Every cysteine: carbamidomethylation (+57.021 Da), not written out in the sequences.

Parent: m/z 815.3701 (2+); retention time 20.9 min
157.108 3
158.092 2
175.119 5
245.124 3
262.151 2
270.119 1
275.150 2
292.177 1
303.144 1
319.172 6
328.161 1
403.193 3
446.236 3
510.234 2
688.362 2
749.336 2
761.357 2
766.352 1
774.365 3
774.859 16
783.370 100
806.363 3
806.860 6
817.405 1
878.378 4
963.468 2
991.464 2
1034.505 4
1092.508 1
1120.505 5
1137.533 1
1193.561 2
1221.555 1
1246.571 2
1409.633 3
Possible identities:
1. RYWNEEIETM(+15.99)SR: confident, 99%
Formula: C69H104N20O24S
Theoretical neutral mass: 1628.7253 Da
Matched intensity: 79%
Protein match: Phenylacetate--CoA ligase (Cthe_2792, A3DJ62)
Location: 5-16
Taxon: Acetivibrio thermocellus
Observed mass: 1628.726 Da
What each peak is: y(1) (175.119) | y(2) (262.151) | y(4) (510.234) | b(5) (749.336) | b(6) (878.378) | b(7) (991.464) | b(8) (1120.505) | b(9) (1221.555) | y(1)-H2O (157.108) | y(1)-NH3 (158.092) | y(2)-NH3 (245.124) | y(4)-CH4SO (446.236) | y(6)-CH4SO (688.362) | y(7)-CH4SO (817.405) | y(10)-CH4SO (1246.571) | y(11)-CH4SO (1409.633) | b(2)-NH3 (303.144) | a(2) (292.177) | a(7) (963.468) | a(8) (1092.508) | a(9) (1193.561) | precursor-CH4SO 2+ (783.370) | precursor-H2O 2+ (806.363) | precursor-NH3 2+ (806.860)

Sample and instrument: A cellulose-degrading, methane-producing microbial consortium (SEM1b) enriched from a biogas reactor was grown on spruce cellulose and sampled over its life cycle at eight time points in triplicate flasks. Metaproteomics, with metatranscriptomics and metabolomics, was used to estimate absolute protein and RNA levels and protein-to-RNA ratios per population over time. The protease here was trypsin. Mass spectrometer: Q Exactive. Fragmentation method: HCD.